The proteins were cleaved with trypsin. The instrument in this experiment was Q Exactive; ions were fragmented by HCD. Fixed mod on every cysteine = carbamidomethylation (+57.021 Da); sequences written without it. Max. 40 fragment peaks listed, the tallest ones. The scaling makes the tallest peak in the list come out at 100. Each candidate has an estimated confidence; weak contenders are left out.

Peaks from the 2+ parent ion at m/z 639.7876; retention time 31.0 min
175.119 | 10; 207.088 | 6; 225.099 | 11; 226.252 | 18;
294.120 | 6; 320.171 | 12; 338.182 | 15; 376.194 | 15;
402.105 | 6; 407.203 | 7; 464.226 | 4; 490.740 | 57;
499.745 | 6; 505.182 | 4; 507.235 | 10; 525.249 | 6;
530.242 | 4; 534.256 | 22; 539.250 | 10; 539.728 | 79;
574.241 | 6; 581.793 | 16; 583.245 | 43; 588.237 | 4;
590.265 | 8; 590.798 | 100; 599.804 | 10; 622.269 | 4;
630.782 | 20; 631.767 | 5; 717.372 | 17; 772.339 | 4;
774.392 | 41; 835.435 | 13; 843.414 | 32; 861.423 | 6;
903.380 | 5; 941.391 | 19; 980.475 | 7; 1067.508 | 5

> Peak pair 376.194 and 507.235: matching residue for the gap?
A gap of 131.041 fits methionine (M), residue mass 131.040.

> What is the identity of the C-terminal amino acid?
R, arginine.

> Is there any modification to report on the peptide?
Yes, it bears phosphorylation on S4.

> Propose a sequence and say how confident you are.
ISHS(+79.97)GPLMSNR
ID confidence: 99%

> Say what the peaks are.
590.798 = p-98^2, 539.728 = y9^2, 490.740 = y9-98^2, 583.245 = y10^2, 774.392 = y7, 843.414 = y8-98, 534.256 = y10-98^2, 630.782 = p-18^2, 941.391 = y8, 717.372 = y6, 376.194 = y3, 338.182 = b3, 320.171 = b3-18, 225.099 = int(SH), 175.119 = y1, 507.235 = y4, 407.203 = b4-98, 980.475 = y9-98, 574.241 = y10-18^2, 207.088 = int(SH-18), 903.380 = b8, 1067.508 = y10-98, 464.226 = b5-98, 772.339 = b7, 505.182 = b4

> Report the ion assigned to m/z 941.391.
The ion y8 accounts for m/z 941.391: the last 8 residues (SGPLMSNR), charge 1+.

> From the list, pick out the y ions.
y1, y3, y4, y6, y7, y8, y9 and y10.